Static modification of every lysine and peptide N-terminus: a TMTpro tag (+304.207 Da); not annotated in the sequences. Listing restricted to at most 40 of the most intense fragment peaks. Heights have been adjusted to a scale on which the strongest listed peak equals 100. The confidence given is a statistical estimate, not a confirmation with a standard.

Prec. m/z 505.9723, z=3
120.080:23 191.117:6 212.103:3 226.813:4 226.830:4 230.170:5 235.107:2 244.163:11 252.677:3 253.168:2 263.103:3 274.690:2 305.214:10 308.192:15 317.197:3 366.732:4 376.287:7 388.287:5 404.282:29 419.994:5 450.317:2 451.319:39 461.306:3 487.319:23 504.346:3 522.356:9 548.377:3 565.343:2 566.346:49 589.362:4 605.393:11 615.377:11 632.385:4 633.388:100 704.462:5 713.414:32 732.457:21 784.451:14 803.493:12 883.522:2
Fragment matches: 451.319 y(1) +K, 566.346 y(2) +D, 713.414 y(3) +F, 784.451 y(4) +A, 883.522 y(5) +V, 404.282 b(1) +V, 633.388 b(3) +TQ, 732.457 b(4) +V, 803.493 b(5) +A, 487.319 b(2)-H2O, 615.377 b(3)-H2O, 376.287 a(1), 605.393 a(3), 704.462 a(4), 235.107 internal-FD-CO, 263.103 internal-FD, 120.080 immonium F, 305.214 tag ion
Putative peptide: VTQVAFDK, 0.99
Modified residues: only the fixed ones | Calculated monoisotopic mass: 1514.8954 Da | Explained intensity: 79% | Bond coverage: 6 of 7 | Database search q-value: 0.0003 | Order not shown by the fragments: T2-Q3

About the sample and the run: Peptides were generated by digestion with trypsin. Measurements were performed with Orbitrap Fusion Lumos as the instrument.